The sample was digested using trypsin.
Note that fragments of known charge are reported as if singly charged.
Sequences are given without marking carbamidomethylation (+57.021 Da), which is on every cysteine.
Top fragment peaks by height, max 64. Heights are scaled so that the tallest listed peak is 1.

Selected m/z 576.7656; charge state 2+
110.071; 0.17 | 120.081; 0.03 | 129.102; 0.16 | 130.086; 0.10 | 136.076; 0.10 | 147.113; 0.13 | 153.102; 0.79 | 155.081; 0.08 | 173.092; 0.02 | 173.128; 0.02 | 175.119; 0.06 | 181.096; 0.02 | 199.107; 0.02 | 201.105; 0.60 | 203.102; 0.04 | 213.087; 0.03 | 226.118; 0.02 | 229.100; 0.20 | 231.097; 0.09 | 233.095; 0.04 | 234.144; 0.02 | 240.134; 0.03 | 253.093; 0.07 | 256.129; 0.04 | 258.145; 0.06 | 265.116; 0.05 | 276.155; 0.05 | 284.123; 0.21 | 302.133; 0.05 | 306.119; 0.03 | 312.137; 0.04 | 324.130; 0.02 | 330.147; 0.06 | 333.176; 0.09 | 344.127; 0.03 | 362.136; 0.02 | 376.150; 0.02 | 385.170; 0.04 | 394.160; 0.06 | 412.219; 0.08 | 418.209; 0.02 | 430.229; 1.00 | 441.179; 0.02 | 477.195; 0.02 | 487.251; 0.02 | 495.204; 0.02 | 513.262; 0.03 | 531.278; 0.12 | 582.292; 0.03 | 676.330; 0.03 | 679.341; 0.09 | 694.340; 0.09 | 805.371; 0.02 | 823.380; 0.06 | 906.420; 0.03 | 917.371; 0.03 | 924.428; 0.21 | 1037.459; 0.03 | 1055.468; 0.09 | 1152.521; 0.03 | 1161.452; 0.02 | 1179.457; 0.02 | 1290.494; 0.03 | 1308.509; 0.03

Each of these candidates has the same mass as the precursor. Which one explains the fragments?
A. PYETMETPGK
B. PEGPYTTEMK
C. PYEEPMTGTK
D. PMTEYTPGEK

Final answer: D, PMTEYTPGEK.

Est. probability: 99%
What each peak is:
  129.102 y1-H2O+
  130.086 y1-NH3+
  136.076 imm Y
  147.113 y1+
  155.081 PG internal
  181.096 TP-H2O internal
  199.107 TP internal
  201.105 a2+
  203.102 TE-CO internal
  213.087 TE-H2O internal
  229.100 b2+
  231.097 TE internal
  233.095 MT internal
  256.129 TPG internal
  258.145 y2-H2O+
  265.116 YT internal
  276.155 y2+
  284.123 PGE internal
  312.137 b3-H2O+
  330.147 b3+
  333.176 y3+
  344.127 MTE-H2O internal
  362.136 MTE internal
  376.150 TEY-H2O internal
  385.170 TPGE internal
  394.160 TEY internal
  412.219 y4-H2O+
  430.229 y4+
  441.179 b4-H2O+
  495.204 TEYT internal
  513.262 y5-H2O+
  531.278 y5+
  676.330 y6-H2O+
  694.340 y6+
  805.371 y7-H2O+
  823.380 y7+
  906.420 y8-H2O+
  924.428 y8+
  1037.459 y9-H2O+
  1055.468 y9+
  1152.521 precursor+